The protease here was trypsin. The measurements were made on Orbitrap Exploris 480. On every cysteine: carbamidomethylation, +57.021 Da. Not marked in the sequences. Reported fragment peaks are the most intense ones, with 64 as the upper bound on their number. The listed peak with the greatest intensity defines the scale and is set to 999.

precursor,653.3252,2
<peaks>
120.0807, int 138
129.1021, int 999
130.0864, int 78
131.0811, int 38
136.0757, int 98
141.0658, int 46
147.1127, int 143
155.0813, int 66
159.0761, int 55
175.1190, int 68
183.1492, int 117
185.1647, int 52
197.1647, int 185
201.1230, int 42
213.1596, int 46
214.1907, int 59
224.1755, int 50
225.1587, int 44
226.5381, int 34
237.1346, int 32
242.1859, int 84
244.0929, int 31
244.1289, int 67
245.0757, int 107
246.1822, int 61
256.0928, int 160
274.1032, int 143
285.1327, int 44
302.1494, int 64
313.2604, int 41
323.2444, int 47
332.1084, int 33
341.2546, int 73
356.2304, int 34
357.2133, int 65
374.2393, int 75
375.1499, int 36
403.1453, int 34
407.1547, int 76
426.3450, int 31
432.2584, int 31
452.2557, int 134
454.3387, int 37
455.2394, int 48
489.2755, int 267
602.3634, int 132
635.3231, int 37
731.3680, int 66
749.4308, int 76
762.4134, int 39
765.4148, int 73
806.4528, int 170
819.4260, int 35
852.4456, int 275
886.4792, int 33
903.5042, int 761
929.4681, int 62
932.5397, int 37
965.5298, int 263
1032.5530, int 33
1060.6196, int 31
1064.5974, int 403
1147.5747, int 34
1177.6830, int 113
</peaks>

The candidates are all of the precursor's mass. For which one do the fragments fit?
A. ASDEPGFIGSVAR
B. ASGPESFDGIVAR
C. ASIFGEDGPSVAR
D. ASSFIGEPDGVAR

Selected: A, ASDEPGFIGSVAR.

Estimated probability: 99%
Peak identities: 120.0807 (immonium F); 131.0811 (a2+); 141.0658 (b2-H2O+); 159.0761 (b2+); 175.1190 (y1+); 244.1289 (internal-GSV); 256.0928 (b3-H2O+); 274.1032 (b3+); 302.1494 (internal-PGF); 332.1084 (internal-SDE); 357.2133 (internal-IGSV); 375.1499 (a4+); 403.1453 (b4+); 432.2584 (y4+); 452.2557 (y9++); 489.2755 (y5+); 602.3634 (y6+); 749.4308 (y7+); 806.4528 (y8+); 886.4792 (y9-NH3+); 903.5042 (y9+); 1032.5530 (y10+); 1147.5747 (y11+)